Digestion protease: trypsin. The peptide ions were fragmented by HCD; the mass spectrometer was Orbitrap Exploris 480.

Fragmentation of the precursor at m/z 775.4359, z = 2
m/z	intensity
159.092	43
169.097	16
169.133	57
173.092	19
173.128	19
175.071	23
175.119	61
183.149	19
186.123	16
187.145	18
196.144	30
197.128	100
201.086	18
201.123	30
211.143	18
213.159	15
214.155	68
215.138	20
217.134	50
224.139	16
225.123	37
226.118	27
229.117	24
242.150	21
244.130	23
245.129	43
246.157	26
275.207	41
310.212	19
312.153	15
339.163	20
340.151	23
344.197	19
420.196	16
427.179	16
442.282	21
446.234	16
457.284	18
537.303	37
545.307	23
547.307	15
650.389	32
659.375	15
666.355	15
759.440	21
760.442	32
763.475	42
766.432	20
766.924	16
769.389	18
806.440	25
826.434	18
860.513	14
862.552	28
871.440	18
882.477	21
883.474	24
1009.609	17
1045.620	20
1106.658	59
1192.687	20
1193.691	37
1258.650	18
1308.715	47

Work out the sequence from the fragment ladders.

Precursor m/z = 775.4359, charge = 2+, neutral mass = 1548.857 Da.

Starting from water plus a proton (19.018), the y series reads from the C-terminus:
y2 275.207: +256.189 = a gap consistent with K + K
y4 537.303: +262.096 = a gap that fits D + F, or M + M (order open)
y5 650.389: +113.086 = L/I
y6 763.475: +113.086 = L/I
y7 862.552: +99.077 = V
y8 1009.609: +147.057 = F
y9 1106.658: +97.049 = P
y10 1193.691: +87.033 = S
y11 1308.715: +115.024 = D
Going from the last y ion to the whole peptide (MH+): 241.15 = a gap that fits L/I + Q (order open)

What the steps support is [gap 241.15]DSPFVLL[gap 262.096][gap 256.189]; they leave the rest open. L = Leu or Ile.

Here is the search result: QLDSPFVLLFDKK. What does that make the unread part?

241.15 Da is QL, whose residues add up to 241.143.
262.096 Da is FD, whose residues add up to 262.095.
256.189 Da is KK, whose residues add up to 256.190.
Total: 1548.855 Da calculated, 1548.857 Da from the precursor.

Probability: 99%
Marked peaks: {"a2": 214.155, "b2-H2O": 224.139, "b2-NH3": 225.123, "b2": 242.150, "y2": 275.207, "b3-H2O": 339.163, "b3-NH3": 340.151, "int. PFV": 344.197, "b4-NH3": 427.179, "int. PFVL": 457.284, "y4": 537.303, "y5": 650.389, "y6": 763.475, "prec-H2O^2": 766.432, "prec-NH3^2": 766.924, "b7-H2O": 769.389, "y7": 862.552, "b8-H2O": 882.477, "y8": 1009.609, "y9": 1106.658, "y10": 1193.691, "b11-NH3": 1258.650, "y11": 1308.715}